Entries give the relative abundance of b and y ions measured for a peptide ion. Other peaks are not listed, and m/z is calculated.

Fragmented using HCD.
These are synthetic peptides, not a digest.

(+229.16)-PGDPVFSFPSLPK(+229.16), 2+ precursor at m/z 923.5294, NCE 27
376.28; 2 [y1]
384.24; 1 [b2]
473.33; 44 [y2]
499.27; 100 [b3]
586.41; 3 [y3]
695.39; 5 [b5]
770.50; 18 [y5]
842.46; 4 [b6]
917.57; 4 [y6]
929.49; 4 [b7]
1004.60; 4 [y7]
1076.56; 8 [b8]
1151.67; 3 [y8]
1260.65; 2 [b10]
1347.79; 30 [y10]
1373.73; 8 [b11]

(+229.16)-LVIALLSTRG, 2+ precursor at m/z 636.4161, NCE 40
232.14; 9 [y2]
333.19; 10 [y3]
343.25; 100 [b1]
420.22; 11 [y4]
442.32; 68 [b2]
533.30; 11 [y5]
555.41; 41 [b3]
598.90; 7 [b9^2+]
626.44; 87 [b4]
646.39; 12 [y6]
717.43; 25 [y7]
739.53; 53 [b5]
830.51; 32 [y8]
852.61; 10 [b6]
929.58; 38 [y9]
939.64; 3 [b7]
1040.69; 1 [b8]

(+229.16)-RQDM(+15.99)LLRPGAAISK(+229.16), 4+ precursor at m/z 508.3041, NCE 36
193.64; 6 [b1^2+]
232.16; 4 [y2^2+]
257.67; 3 [b2^2+]
288.70; 2 [y3^2+]
315.18; 100 [b3^2+]
376.28; 21 [y1]
386.89; 2 [b7^3+]
388.70; 2 [b4^2+]
436.77; 3 [y7^2+]
445.24; 2 [b5^2+]
461.93; 2 [b10^3+]
463.31; 89 [y2]
485.61; 2 [b11^3+]
501.78; 1 [b6^2+]
514.82; 4 [y8^2+]
523.30; 2 [b12^3+]
576.39; 19 [y3]
579.83; 1 [b7^2+]
627.91; 13 [y10^2+]
629.36; 4 [b3]
647.43; 9 [y4]
701.43; 11 [y11^2+]
718.47; 4 [y5]
727.91; 6 [b11^2+]
775.49; 2 [y6]
784.45; 3 [b12^2+]
827.97; 2 [b13^2+]
872.54; 9 [y7]

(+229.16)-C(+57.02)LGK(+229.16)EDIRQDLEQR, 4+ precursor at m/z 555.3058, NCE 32
175.12; 4 [y1]
303.18; 11 [y2]
390.20; 1 [b1]
459.29; 2 [b4^2+]
477.61; 2 [b8^3+]
523.81; 3 [b5^2+]
529.29; 98 [y8^2+]
545.30; 6 [y4]
558.64; 9 [b10^3+]
581.32; 100 [b6^2+]
586.80; 1 [y9^2+]
596.33; 2 [b11^3+]
637.86; 1 [b7^2+]
639.35; 13 [b12^3+]
660.33; 2 [y5]
682.03; 4 [b13^3+]
788.39; 2 [y6]

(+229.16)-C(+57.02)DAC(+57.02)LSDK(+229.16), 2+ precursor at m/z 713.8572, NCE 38
376.28; 100 [y1]
390.20; 22 [b1]
491.30; 13 [y2]
505.23; 69 [b2]
576.26; 18 [b3]
578.33; 26 [y3]
691.42; 13 [y4]
736.30; 29 [b4]
849.38; 16 [b5]
851.45; 11 [y5]
922.49; 27 [y6]
936.41; 8 [b6]
1037.51; 11 [y7]
1051.44; 34 [b7]

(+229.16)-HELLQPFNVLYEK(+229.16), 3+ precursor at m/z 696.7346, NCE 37
248.64; 3 [b2^2+]
305.18; 12 [b3^2+]
334.69; 1 [y3^2+]
361.72; 10 [b4^2+]
367.23; 11 [b1]
376.28; 35 [y1]
425.75; 36 [b5^2+]
474.28; 10 [b6^2+]
496.27; 31 [b2]
505.32; 45 [y2]
547.81; 3 [b7^2+]
604.83; 8 [b8^2+]
609.36; 47 [b3]
654.37; 11 [b9^2+]
668.38; 81 [y3]
722.44; 53 [b4]
781.47; 55 [y4]
850.50; 100 [b5]
880.53; 10 [y5]
994.58; 11 [y6]
1094.62; 2 [b7]
1141.65; 2 [y7]
1208.66; 3 [b8]
1238.70; 5 [y8]

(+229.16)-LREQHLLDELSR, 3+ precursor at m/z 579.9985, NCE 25
175.12; 19 [y1]
250.18; 2 [b2^2+]
314.70; 5 [b3^2+]
375.24; 15 [y3]
378.73; 9 [b4^2+]
447.26; 13 [b5^2+]
503.80; 25 [b6^2+]
504.28; 53 [y4]
560.35; 20 [b7^2+]
617.86; 100 [b8^2+]
619.30; 10 [y5]
620.32; 3 [y10^2+]
628.40; 3 [b3]
682.38; 40 [b9^2+]
732.39; 21 [y6]
738.92; 15 [b10^2+]
756.46; 2 [b4]
782.44; 21 [b11^2+]
845.47; 9 [y7]
982.53; 5 [y8]

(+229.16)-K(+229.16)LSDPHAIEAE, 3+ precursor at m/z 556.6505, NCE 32
148.06; 4 [y1]
219.10; 3 [y2]
451.79; 100 [b4^2+]
500.32; 19 [b5^2+]
568.85; 12 [b6^2+]
604.36; 8 [b7^2+]
660.91; 1 [b8^2+]
766.37; 2 [y7]
902.57; 4 [b4]

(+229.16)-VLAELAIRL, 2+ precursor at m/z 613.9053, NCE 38
132.10; 3 [y1]
288.20; 18 [y2]
329.24; 100 [b1]
401.29; 6 [y3]
442.32; 38 [b2]
472.32; 24 [y4]
513.36; 33 [b3]
548.36; 80 [b8^2+]
585.41; 44 [y5]
642.40; 97 [b4]
714.45; 9 [y6]
755.49; 48 [b5]
785.49; 38 [y7]
826.52; 63 [b6]
898.57; 48 [y8]
939.61; 12 [b7]
1095.71; 1 [b8]

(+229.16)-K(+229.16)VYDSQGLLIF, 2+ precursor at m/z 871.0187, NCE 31
279.17; 2 [y2]
526.31; 1 [b5^2+]
587.43; 2 [b1]
590.34; 7 [b6^2+]
618.85; 50 [b7^2+]
675.40; 100 [b8^2+]
686.50; 1 [b2]
731.94; 80 [b9^2+]
788.48; 14 [b10^2+]
964.59; 3 [b4]
1051.62; 1 [b5]
1179.68; 2 [b6]
1236.70; 3 [b7]
1349.78; 5 [b8]
1462.87; 3 [b9]

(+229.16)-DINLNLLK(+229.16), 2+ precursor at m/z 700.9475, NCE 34
345.20; 100 [b1]
376.28; 84 [y1]
458.28; 39 [b2]
489.36; 45 [y2]
572.32; 47 [b3]
602.44; 25 [y3]
685.41; 35 [b4]
716.49; 46 [y4]
799.45; 45 [b5]
829.57; 21 [y5]
912.54; 41 [b6]
943.61; 40 [y6]
1025.62; 31 [b7]
1056.70; 25 [y7]